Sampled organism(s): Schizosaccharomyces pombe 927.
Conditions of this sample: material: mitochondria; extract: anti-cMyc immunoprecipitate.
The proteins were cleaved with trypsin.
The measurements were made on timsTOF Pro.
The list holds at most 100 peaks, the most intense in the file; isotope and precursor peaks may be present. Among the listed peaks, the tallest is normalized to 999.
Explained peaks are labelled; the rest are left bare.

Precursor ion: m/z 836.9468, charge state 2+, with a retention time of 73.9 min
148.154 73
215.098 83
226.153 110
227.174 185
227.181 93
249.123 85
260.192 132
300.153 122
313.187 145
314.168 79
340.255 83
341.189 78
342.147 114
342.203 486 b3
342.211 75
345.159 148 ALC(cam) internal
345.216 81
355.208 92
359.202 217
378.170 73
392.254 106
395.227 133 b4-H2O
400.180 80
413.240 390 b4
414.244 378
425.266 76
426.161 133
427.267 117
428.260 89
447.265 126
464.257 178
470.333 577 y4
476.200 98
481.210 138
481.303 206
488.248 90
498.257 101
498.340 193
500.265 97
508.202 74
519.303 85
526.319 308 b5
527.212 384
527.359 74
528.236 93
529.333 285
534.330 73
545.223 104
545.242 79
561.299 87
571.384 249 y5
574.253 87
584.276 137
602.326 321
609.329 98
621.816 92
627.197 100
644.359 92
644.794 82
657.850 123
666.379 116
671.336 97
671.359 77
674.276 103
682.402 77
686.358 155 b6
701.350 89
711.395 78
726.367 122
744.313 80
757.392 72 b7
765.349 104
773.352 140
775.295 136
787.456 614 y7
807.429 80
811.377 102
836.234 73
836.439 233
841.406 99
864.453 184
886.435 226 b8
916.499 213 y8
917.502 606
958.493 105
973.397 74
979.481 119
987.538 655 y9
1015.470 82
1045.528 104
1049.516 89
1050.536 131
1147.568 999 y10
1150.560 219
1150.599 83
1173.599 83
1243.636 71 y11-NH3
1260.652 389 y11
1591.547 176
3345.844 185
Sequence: LVEALC(cam)AESETPLIK, almost certain
Modified residues: carbamidomethylation on C6
Monoisotopic mass: 1671.8753 Da
Cleavages seen: 8 of 14
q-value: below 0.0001
Measured neutral mass: 1671.879 Da
Order not shown by the fragments: L1-E3, S9-E10, P12-K15